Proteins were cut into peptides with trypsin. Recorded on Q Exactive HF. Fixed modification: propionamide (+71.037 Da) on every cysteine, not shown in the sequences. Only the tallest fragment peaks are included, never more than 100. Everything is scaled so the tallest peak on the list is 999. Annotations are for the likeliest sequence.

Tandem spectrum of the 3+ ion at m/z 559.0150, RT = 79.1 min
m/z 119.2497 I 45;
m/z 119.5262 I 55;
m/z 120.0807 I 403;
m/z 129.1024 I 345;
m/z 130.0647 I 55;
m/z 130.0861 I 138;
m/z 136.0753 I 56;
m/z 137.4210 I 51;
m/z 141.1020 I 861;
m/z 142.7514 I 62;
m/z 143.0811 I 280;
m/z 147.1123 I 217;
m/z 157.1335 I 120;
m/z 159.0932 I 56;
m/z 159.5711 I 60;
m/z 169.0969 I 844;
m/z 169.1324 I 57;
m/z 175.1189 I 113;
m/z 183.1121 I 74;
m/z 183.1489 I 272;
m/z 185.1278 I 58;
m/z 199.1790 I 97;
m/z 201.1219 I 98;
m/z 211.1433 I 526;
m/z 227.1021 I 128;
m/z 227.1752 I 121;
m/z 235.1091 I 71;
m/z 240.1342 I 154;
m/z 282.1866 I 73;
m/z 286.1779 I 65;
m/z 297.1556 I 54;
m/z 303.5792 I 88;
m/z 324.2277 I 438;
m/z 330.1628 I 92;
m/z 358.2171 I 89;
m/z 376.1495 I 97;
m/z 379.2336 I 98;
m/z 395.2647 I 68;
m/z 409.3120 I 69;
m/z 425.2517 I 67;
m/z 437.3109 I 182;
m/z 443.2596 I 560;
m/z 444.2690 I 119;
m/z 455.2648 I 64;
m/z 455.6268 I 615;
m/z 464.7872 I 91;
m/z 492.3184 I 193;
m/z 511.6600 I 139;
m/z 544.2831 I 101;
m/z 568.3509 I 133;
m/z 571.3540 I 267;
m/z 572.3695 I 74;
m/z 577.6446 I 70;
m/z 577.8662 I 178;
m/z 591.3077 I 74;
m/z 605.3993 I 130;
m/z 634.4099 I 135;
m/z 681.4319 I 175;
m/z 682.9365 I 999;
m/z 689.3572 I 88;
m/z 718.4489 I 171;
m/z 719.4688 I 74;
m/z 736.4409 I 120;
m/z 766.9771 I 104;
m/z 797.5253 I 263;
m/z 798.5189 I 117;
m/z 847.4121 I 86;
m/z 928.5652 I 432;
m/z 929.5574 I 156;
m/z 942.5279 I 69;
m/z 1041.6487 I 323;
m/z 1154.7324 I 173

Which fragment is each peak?
147.11 -> y1 +K; 443.26 -> y4 +PAQ; 571.35 -> y5 +K; 286.18 -> y5++; 797.53 -> y7 +IL; 928.57 -> y8 +M; 464.79 -> y8++; 1041.65 -> y9 +L; 1154.73 -> y10 +L; 577.87 -> y10++; 634.41 -> y11++ +L; 682.94 -> y12++ +P; 718.45 -> y13++ +A; 766.98 -> y14++ +P; 511.66 -> y14+++; 143.08 -> b2 +AA; 240.13 -> b3 +P; 129.10 -> y1-H2O; 130.09 -> y1-NH3; 425.25 -> y4-H2O; 297.16 -> int PAQ; 324.23 -> int PLL; 358.22 -> int LLM; 379.23 -> int PAPL; 395.26 -> int APLL; 437.31 -> int PLLL; 492.32 -> int PAPLL; 568.35 -> int PLLLM; 605.40 -> int PAPLLL; 681.43 -> int PLLLMI

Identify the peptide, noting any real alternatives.
AAPAPLLLMILKPAQK (99%)